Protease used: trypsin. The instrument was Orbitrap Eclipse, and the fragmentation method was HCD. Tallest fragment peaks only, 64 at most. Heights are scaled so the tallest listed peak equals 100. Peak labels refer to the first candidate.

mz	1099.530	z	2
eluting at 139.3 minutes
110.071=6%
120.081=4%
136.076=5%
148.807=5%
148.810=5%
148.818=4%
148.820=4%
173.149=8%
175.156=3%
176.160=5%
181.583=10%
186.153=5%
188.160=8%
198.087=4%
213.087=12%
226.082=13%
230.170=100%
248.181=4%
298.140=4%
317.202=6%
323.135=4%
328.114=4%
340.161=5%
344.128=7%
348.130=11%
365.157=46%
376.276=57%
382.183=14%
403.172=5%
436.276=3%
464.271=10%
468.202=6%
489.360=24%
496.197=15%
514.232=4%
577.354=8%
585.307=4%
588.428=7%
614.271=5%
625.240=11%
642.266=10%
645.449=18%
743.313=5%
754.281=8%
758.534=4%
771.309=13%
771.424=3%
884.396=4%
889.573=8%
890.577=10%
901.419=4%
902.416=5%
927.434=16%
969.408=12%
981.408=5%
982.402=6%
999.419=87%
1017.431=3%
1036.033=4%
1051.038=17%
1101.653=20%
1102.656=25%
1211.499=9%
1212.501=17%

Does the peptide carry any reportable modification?
Yes, report acetylation on the N-terminus, phosphorylation on S1 and a TMT 6/10/11-plex tag on K16.

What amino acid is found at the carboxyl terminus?
Residue: lysine (K).

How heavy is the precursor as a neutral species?
That works out to 2197.045 Da: (m/z − 1.00728) × 2.

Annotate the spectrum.
376.276 (y1 +K(+229.16)) | 489.360 (y2 +L) | 588.428 (y3 +V) | 645.449 (y4 +G) | 758.534 (y5 +L) | 889.573 (y6 +M) | 1101.653 (y8 +PD) | 226.082 (b2-H3PO4) | 382.183 (b3-H3PO4) | 642.266 (b5-H3PO4) | 771.309 (b6-H3PO4) | 884.396 (b7-H3PO4) | 999.419 (b8-H3PO4) | 1211.499 (b10-H3PO4) | 328.114 (internal DPD) | 344.128 (internal PDM) | 514.232 (internal PDMLG) | 230.170 (intact tag) | 1102.656 (y8 isotope)

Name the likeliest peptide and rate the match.
(+42.01)-S(+79.97)NRMEELDPDMLGVLK(+229.16)
Confidence: 99%

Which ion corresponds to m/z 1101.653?
m/z 1101.653 = y8; the last 8 residues (PDMLGVLK), charge 1+.

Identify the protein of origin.
Translocation protein SEC62 (PF3D7_1438100, Q8IL86), residues 2 to 17.